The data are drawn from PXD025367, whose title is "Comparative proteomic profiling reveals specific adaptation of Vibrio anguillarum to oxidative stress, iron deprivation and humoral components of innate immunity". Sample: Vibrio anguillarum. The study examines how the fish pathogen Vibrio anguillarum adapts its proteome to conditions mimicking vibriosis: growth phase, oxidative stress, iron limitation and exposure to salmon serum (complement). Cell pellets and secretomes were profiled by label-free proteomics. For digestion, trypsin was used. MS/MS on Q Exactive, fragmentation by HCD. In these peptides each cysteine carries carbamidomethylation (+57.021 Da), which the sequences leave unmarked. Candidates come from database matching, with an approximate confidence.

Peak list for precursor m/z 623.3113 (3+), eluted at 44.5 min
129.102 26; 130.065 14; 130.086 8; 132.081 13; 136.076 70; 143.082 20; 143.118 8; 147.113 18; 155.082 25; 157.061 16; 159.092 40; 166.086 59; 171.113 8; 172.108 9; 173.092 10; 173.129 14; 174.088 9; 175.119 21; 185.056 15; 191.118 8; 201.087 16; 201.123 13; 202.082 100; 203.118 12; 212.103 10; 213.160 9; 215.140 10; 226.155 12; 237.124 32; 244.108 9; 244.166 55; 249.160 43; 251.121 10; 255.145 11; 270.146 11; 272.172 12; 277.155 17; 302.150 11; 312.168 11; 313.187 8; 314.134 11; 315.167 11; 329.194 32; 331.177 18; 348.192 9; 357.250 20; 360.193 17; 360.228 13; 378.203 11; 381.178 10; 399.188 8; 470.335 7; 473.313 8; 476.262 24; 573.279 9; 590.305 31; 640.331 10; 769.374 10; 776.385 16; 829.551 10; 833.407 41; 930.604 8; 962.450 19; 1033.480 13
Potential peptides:
1. LYTVGPGFAEGWNFGPR	high
Chemical formula: C89H122N22O23
Share of listed intensity explained: 38%
Backbone bonds with an ion: 11 of 16
Order taken from the database: L1-Y2, V4-F8
Peak annotations:
129.102 26 [?]; 130.065 14 [?]; 130.086 8 [?]; 132.081 13 [?]; 136.076 70 [imm Y]; 143.082 20 [?]; 143.118 8 [?]; 147.113 18 [?]; 155.082 25 [?]; 157.061 16 [?]; 159.092 40 [imm W]; 166.086 59 [?]; 171.113 8 [?]; 172.108 9 [?]; 173.092 10 [?]; 173.129 14 [?]; 174.088 9 [?]; 175.119 21 [y1]; 185.056 15 [?]; 191.118 8 [?]; 201.087 16 [?]; 201.123 13 [?]; 202.082 100 [?]; 203.118 12 [?]; 212.103 10 [GPG internal]; 213.160 9 [?]; 215.140 10 [?]; 226.155 12 [?]; 237.124 32 [?]; 244.108 9 [?]; 244.166 55 [?]; 249.160 43 [a2]; 251.121 10 [?]; 255.145 11 [y2-NH3]; 270.146 11 [?]; 272.172 12 [y2]; 277.155 17 [b2]; 302.150 11 [PGF internal]; 312.168 11 [y3-NH3]; 313.187 8 [?]; 314.134 11 [?]; 315.167 11 [?]; 329.194 32 [y3]; 331.177 18 [?]; 348.192 9 [?]; 357.250 20 [?]; 360.193 17 [b3-H2O]; 360.228 13 [?]; 378.203 11 [b3]; 381.178 10 [?]; 399.188 8 [?]; 470.335 7 [?]; 473.313 8 [?]; 476.262 24 [y4]; 573.279 9 [y5-NH3]; 590.305 31 [y5]; 640.331 10 [?]; 769.374 10 [?]; 776.385 16 [y6]; 829.551 10 [?]; 833.407 41 [y7]; 930.604 8 [?]; 962.450 19 [y8]; 1033.480 13 [y9]
Probable second peptide in the scan: SNLTFVLILPK [z=2] - 147.11: y1; 202.08: b2; 244.17: y2; 315.17: b3; 357.25: y3; 470.34: y4; 829.55: y7; 930.60: y8